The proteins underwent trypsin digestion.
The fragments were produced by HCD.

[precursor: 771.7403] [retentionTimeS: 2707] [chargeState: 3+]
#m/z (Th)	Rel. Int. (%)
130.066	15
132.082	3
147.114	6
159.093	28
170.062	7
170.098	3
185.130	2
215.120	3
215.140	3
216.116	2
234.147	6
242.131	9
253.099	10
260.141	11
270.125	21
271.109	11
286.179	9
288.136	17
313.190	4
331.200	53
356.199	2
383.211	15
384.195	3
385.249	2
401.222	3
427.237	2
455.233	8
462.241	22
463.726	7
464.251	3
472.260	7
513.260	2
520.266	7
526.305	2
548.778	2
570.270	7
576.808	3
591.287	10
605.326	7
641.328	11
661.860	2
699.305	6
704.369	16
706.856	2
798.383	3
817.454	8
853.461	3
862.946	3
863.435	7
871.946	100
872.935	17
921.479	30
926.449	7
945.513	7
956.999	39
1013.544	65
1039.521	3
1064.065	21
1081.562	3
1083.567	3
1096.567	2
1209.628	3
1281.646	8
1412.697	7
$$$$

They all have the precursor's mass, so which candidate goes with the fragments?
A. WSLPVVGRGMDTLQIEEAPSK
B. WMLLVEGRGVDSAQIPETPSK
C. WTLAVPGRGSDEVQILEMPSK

WTLAVPGRGSDEVQILEMPSK, candidate C.

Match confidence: confident
Peak annotations: {"y1+": 147.11, "Imm-W": 159.09, "internal-LA": 185.13, "internal-TL": 215.14, "y2+": 234.15, "a2+": 260.14, "b2-H2O+": 270.13, "internal-TLA": 286.18, "b2+": 288.14, "y3-H2O+": 313.19, "y3+": 331.20, "b3-H2O+": 383.21, "internal-TLAV": 385.25, "b3+": 401.22, "y4+": 462.24, "y8-H2O++": 464.25, "b4+": 472.26, "internal-PGRGSD": 570.27, "y5+": 591.29, "y6+": 704.37, "y7+": 817.45, "b16-NH3++": 853.46, "y16-H2O++": 862.95, "y16-NH3++": 863.44, "y16++": 871.95, "y17++": 921.48, "y8+": 945.51, "y18++": 957.00, "y19++": 1013.54, "y20++": 1064.07}